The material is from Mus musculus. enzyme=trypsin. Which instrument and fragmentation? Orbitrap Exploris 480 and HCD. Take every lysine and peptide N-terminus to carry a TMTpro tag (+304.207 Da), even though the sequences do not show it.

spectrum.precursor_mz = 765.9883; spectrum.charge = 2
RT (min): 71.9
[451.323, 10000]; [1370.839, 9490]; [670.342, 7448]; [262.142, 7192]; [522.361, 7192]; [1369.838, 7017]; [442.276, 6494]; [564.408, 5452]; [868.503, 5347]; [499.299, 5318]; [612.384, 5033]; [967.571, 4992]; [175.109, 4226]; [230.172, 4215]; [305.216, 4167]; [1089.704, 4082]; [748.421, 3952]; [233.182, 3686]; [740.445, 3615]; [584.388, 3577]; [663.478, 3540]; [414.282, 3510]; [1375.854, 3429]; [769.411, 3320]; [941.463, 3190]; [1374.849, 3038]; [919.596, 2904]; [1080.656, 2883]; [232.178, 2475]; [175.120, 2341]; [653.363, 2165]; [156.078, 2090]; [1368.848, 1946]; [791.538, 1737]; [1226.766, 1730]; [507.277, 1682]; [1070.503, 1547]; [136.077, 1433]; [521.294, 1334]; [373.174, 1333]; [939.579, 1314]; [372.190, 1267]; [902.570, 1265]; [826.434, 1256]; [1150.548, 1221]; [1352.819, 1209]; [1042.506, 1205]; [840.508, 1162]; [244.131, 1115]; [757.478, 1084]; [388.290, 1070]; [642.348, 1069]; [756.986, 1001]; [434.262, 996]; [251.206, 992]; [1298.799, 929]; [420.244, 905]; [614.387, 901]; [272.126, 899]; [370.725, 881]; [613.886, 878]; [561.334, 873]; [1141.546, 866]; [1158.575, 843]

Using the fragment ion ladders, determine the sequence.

At charge 2+, a precursor m/z of 765.9883 gives a neutral mass of 1529.962 Da.

y ions in order from the C-terminus, measured from water plus a proton (19.018):
y1 451.323: +432.305 = K(+304.21)
y2 564.408: +113.085 = L/I
y3 663.478: +99.070 = V
y4 791.538: +128.060 = Q
y5 919.596: +128.058 = Q
y7 1089.704: +170.108 = possibly A + V, or G + L/I
Last y -> MH+ (whole peptide): 441.27 = H with the terminal +304.21

The b ladder begins at 1.007 (a proton) and is read from the N-terminus:
b1 442.276: +441.269 = H with the terminal +304.21
b2 499.299: +57.023 = G
b3 612.384: +113.085 = L/I
b4 740.445: +128.061 = Q
b5 868.503: +128.058 = Q
b6 967.571: +99.068 = V
b7 1080.656: +113.085 = L/I
From the end of the b ladder to the whole peptide (MH+, less water): 432.30 = K(+304.21)

We match the spectrum to HGIQQVLK, calculated mass 1529.954 Da. Note that the steps do not separate L from I.

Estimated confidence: very strong
Peak annotations:
m/z 305.216: cleaved tag
m/z 370.725: b4^2+
m/z 414.282: a1
m/z 442.276: b1
m/z 451.323: y1
m/z 499.299: b2
m/z 564.408: y2
m/z 584.388: a3
m/z 612.384: b3
m/z 663.478: y3
m/z 740.445: b4
m/z 756.986: parent-18^2+
m/z 757.478: parent-17^2+
m/z 791.538: y4
m/z 840.508: a5
m/z 868.503: b5
m/z 902.570: y5-17
m/z 919.596: y5
m/z 939.579: a6
m/z 967.571: b6
m/z 1080.656: b7
m/z 1089.704: y7